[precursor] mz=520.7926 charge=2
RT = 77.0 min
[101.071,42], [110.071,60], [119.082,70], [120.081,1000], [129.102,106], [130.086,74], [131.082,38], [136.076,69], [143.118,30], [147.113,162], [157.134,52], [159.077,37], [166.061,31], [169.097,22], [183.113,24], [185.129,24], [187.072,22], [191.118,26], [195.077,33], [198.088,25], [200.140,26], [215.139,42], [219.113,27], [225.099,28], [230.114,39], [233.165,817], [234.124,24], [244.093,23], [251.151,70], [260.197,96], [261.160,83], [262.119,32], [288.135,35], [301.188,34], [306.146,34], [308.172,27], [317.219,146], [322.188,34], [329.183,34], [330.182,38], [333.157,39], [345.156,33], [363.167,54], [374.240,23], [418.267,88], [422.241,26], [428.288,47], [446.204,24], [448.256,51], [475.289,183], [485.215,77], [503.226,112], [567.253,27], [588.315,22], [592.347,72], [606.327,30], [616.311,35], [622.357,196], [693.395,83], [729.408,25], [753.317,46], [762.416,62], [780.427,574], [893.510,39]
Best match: FISAFGTGIK - confident, 99%
Calculated monoisotopic mass: 1039.5702 Da
Matched intensity: 72%
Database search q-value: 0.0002
Taxon: Fusobacterium nucleatum
Order not fixed by the main ion series: none
Peak labels:
* 147.113 = y1
* 260.197 = y2
* 317.219 = y3
* 418.267 = y4
* 475.289 = y5
* 622.357 = y6
* 693.395 = y7
* 780.427 = y8
* 893.510 = y9
* 261.160 = b2
* 129.102 = y1-H2O
* 130.086 = y1-NH3
* 762.416 = y8-H2O
* 330.182 = b3-H2O
* 233.165 = a2
* 131.082 = int SA-CO
* 159.077 = int SA
* 191.118 = int AF-CO
* 219.113 = int AF
* 288.135 = int SAF-H2O
* 306.146 = int SAF
* 329.183 = int GTGI
* 363.167 = int SAFG
* 120.081 = immonium F
Likely interfering peptide: IHANSDDVIAFNLK (3+, m/z 519.61): b2 251.151, b3 322.188, y3 374.240, y5 592.347, b7 753.317

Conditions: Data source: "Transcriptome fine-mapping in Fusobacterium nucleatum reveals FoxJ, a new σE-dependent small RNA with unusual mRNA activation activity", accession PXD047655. The sample originates from Fusobacterium nucleatum subsp. nucleatum ATCC 23726. Protease: trypsin. Precursors were fragmented using HCD; instrument: Orbitrap Fusion.